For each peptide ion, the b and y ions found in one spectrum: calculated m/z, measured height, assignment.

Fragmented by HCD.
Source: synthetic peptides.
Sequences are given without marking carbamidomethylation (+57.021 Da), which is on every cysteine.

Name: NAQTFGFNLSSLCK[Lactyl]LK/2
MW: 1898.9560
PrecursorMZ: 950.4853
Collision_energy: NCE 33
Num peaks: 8
147.113 50 y1
186.087 52 b2
260.197 15 y2
314.146 100 b3
415.194 35 b4
460.313 46 y3
877.433 27 b15^2
1338.709 53 y11

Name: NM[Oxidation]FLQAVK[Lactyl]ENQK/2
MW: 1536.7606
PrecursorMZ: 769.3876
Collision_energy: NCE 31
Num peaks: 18
147.113 19 y1
262.086 100 b2
275.171 2 y2
389.214 28 y3
409.154 55 b3
508.772 2 y8^2
518.257 27 y4
650.297 5 b5
712.366 1 y11^2
718.373 23 y5
721.334 2 b6
817.441 12 y6
820.402 3 b7
888.479 18 y7
1016.537 16 y8
1129.621 11 y9
1263.604 1 b10
1276.690 5 y10

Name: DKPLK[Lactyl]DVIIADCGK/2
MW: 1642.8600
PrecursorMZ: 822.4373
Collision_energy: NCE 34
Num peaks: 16
147.113 62 y1
204.134 100 y2
244.129 58 b2
341.182 16 b3
454.266 17 b4
491.284 6 b8^2
654.382 40 b5
720.874 6 b12^2
769.409 28 b6
868.477 49 b7
981.562 50 b8
990.492 11 y9
1094.646 17 b9
1165.683 15 b10
1280.710 20 b11
1400.745 5 y12

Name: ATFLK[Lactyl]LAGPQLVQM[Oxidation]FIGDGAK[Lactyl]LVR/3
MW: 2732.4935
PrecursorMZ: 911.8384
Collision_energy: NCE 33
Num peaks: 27
173.092 2 b2
175.119 25 y1
274.187 10 y2
320.160 12 b3
387.271 10 y3
433.245 10 b4
587.388 6 y4
606.853 2 b11^2
633.361 16 b5
658.425 5 y5
715.446 45 y6
746.445 10 b6
817.482 10 b7
830.473 23 y7
874.503 7 b8
887.495 100 y8
930.506 2 y16^2
1000.579 39 y9
1099.615 8 b10
1147.647 26 y10
1212.699 5 b11
1230.664 17 b22^2
1294.682 11 y11
1311.767 3 b12
1331.735 2 y23^2
1422.741 13 y12
1521.809 6 y13

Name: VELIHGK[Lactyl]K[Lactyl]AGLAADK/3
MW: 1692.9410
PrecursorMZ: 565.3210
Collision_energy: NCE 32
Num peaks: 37
147.113 39 y1
229.118 76 b2
259.153 1 y5^2
262.140 31 y2
296.676 1 b5^2
323.182 3 y7^2
325.187 2 b6^2
333.177 24 y3
342.202 11 b3
404.214 23 y4
423.240 3 y8^2
425.245 4 b7^2
455.286 1 b4
517.298 10 y5
523.298 3 y9^2
525.303 4 b8^2
551.809 2 y10^2
560.822 1 b9^2
574.320 37 y6
589.332 2 b10^2
592.345 5 b5
620.338 100 y11^2
645.357 29 y7
645.874 1 b11^2
649.367 3 b6
676.880 21 y12^2
733.422 75 y13^2
797.944 65 y14^2
845.473 17 y8
849.483 11 b7
1045.589 6 y9
1049.599 4 b8
1102.610 37 y10
1120.636 1 b9
1177.658 4 b10
1239.669 9 y11
1352.753 1 y12

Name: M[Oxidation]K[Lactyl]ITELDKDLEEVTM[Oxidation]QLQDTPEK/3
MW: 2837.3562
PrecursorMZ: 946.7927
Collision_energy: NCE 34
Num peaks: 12
147.113 7 y1
276.155 4 y2
348.159 1 b2
373.208 41 y3
461.243 14 b3
653.321 30 y11^2
1206.567 4 y10
1275.650 6 b10
1305.635 100 y11
1404.693 3 b11
1434.678 6 y12
1533.735 13 b12

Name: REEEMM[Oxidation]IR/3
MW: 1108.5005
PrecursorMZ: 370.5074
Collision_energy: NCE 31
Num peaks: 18
143.579 1 b2^2
144.605 1 y2^2
175.119 57 y1
208.100 1 b3^2
218.123 3 y3^2
272.622 2 b4^2
283.643 5 y4^2
286.151 31 b2
288.203 65 y2
348.164 2 y5^2
411.660 2 b6^2
415.194 59 b3
435.238 100 y3
544.236 98 b4
566.279 40 y4
675.277 21 b5
695.321 2 y5
822.312 2 b6

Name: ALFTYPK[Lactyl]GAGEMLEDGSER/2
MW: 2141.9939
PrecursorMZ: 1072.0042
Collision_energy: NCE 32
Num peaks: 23
175.119 27 y1
185.128 32 b2
332.197 25 b3
433.245 11 b4
448.215 32 y4
533.229 5 y9^2
563.242 16 y5
596.308 19 b5
692.285 12 y6
693.361 11 b6
774.354 71 y14^2
805.369 5 y7
855.886 23 y15^2
893.477 4 b7
936.409 8 y8
1021.535 5 b9
1036.486 10 y18^2
1065.452 3 y9
1122.473 27 y10
1250.532 18 y12
1338.640 8 b12
1547.701 100 y14
1710.764 9 y15

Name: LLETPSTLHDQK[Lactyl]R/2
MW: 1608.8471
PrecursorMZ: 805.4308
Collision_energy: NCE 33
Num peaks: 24
175.119 12 y1
227.175 43 b2
356.218 17 b3
375.235 3 y2
434.735 2 y6^2
457.266 5 b4
485.259 4 y7^2
503.294 23 y3
528.775 5 y8^2
577.302 46 y9^2
618.317 15 b11^2
618.321 15 y4
627.826 21 y10^2
641.350 2 b6
692.347 5 y11^2
748.889 3 y12^2
755.379 36 y5
868.464 12 y6
969.511 12 y7
1056.543 15 y8
1107.568 2 b10
1153.596 100 y9
1254.644 16 y10
1383.686 19 y11

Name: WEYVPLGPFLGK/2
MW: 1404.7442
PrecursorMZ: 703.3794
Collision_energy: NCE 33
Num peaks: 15
147.113 3 y1
204.134 5 y2
316.129 75 b2
317.218 6 y3
414.753 4 y8^2
464.287 1 y4
479.193 27 b3
561.340 15 y5
578.261 1 b4
618.361 28 y6
731.445 7 y7
828.498 100 y8
927.566 13 y9
1090.630 12 y10
1219.672 3 y11

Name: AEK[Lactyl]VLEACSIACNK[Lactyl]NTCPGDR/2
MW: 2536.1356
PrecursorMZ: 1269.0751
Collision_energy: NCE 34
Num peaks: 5
175.119 52 y1
401.203 100 b3
444.220 63 y4
500.271 29 b4
742.398 10 b6

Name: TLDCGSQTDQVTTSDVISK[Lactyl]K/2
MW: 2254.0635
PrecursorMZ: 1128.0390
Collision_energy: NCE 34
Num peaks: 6
147.113 26 y1
215.139 59 b2
330.166 12 b3
347.229 55 y2
434.261 100 y3
547.345 47 y4

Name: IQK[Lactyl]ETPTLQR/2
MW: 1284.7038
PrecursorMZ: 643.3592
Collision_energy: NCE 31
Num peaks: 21
175.119 43 y1
242.150 54 b2
303.178 10 y2
307.685 2 y5^2
358.208 2 y6^2
385.208 5 b6^2
416.262 6 y3
435.732 1 b7^2
442.266 40 b3
517.309 2 y4
522.788 6 y8^2
556.303 8 b9^2
571.309 7 b4
586.817 5 y9^2
614.362 79 y5
672.356 6 b5
715.410 51 y6
844.452 63 y7
870.457 1 b7
1044.568 100 y8
1172.627 1 y9

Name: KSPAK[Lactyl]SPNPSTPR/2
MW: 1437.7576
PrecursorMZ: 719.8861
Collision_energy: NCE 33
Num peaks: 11
175.119 7 y1
216.134 9 b2
557.304 22 y5
612.323 100 y11^2
655.839 13 y12^2
768.400 68 y7
855.432 75 y8
1055.548 36 y9
1126.585 17 y10
1223.638 44 y11
1310.670 21 y12